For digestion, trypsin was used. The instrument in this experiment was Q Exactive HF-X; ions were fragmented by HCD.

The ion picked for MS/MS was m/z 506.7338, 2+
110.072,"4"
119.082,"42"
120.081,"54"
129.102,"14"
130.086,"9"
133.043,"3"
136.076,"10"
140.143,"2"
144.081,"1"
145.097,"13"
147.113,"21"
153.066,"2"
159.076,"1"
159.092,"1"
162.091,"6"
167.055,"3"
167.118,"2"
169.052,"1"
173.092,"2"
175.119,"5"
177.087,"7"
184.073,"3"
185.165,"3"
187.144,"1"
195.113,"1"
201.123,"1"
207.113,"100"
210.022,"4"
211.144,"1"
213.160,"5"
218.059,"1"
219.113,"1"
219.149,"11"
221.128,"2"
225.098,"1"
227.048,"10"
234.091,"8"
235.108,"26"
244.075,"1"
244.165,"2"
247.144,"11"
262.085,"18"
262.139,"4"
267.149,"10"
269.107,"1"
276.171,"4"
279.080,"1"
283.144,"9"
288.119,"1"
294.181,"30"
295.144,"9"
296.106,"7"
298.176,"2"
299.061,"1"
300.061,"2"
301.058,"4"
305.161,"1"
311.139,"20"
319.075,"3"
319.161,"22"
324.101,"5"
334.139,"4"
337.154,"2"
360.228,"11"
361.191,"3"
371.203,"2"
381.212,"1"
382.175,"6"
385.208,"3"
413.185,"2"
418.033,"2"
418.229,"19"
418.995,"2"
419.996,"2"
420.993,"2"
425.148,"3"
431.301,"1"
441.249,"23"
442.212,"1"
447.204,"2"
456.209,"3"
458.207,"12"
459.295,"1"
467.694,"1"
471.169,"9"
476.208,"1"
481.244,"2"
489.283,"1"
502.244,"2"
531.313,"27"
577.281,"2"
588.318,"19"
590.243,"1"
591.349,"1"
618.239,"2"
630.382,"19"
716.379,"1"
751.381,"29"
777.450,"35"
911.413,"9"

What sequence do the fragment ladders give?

The precursor at m/z 506.7338 with charge 2+ has a neutral mass of 1011.453 Da.

In the y series, reading runs from the C-terminus and begins at water plus a proton (19.018):
y1 147.113: +128.095 = K
y2 294.181: +147.068 = F
y3 441.249: +147.068 = F
y4 588.318: +147.069 = F
y5 751.381: +163.063 = Y
y6 911.413: +160.032 = C(+57.02)
Spacing between the final y ion and MH+: 101.05 = T

From the N-terminus, the b series, with one proton (1.007) as its origin:
b2 262.085: +261.078 = a gap that may be C(+57.02) + T, or M(+15.99) + N (this step gives no order)
b3 425.148: +163.063 = Y

Record: peptide TC(+57.02)YFFFK, matched; mass 1011.452 Da, calculated.

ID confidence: 99%
Marked peaks: 120.081 [F immonium], 294.181 [y2], 751.381 [y5], 441.249 [y3], 147.113 [y1], 588.318 [y4], 262.085 [b2], 129.102 [y1-H2O], 458.207 [internal-YFF], 136.076 [Y immonium], 911.413 [y6], 130.086 [y1-NH3], 471.169 [internal-C(+57.02)YF], 234.091 [a2], 276.171 [y2-H2O], 133.043 [C(cam) immonium], 425.148 [b3], 456.209 [y6++], 618.239 [internal-C(+57.02)YFF], 442.212 [internal-FFF], 244.075 [b2-H2O]
Apparently also in the isolation window: SFFVLVGDK, 2+, precursor 506.28. Ions: 235.108 [b2], 262.139 [y2], 319.161 [y3], 382.175 [b3], 418.229 [y4], 481.244 [b4], 531.313 [y5], 630.382 [y6], 777.450 [y7]